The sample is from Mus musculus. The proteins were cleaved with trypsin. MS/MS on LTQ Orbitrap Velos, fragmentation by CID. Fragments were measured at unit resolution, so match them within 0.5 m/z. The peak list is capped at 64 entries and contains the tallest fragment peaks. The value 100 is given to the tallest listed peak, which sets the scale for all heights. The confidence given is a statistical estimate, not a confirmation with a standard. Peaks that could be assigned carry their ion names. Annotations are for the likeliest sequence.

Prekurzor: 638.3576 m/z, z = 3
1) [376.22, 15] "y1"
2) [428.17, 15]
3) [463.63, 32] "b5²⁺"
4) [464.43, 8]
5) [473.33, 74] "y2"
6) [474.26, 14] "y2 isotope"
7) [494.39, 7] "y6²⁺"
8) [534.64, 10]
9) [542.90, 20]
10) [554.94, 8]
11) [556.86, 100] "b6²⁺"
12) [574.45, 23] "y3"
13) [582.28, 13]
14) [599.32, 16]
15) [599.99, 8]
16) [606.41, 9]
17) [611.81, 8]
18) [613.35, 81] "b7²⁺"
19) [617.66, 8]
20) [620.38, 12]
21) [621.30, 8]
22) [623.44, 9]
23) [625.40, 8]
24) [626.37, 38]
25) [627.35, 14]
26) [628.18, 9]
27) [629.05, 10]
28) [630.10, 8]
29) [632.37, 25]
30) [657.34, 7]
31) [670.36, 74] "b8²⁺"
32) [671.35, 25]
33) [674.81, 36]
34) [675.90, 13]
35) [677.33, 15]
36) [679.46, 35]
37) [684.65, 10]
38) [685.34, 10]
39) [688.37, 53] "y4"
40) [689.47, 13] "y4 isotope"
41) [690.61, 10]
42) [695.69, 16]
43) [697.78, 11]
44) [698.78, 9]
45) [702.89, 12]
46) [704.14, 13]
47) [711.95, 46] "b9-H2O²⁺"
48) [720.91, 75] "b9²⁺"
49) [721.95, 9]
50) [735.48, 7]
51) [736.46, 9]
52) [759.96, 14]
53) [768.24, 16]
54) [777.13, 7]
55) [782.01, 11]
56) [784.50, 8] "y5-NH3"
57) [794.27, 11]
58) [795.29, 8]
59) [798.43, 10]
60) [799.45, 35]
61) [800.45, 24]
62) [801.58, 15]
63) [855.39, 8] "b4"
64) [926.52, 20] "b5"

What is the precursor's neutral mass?
First m/z − 1.00728, then × 3: 1912.051 Da.

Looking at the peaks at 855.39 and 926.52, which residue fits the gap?
A difference of 71.13 is observed; it matches alanine (A), residue mass 71.04.

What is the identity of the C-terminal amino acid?
K, that is, lysine.

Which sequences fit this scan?
- (+229.16)-FC(+125.05)HLAWINTPK(+229.16) (firm, 99%)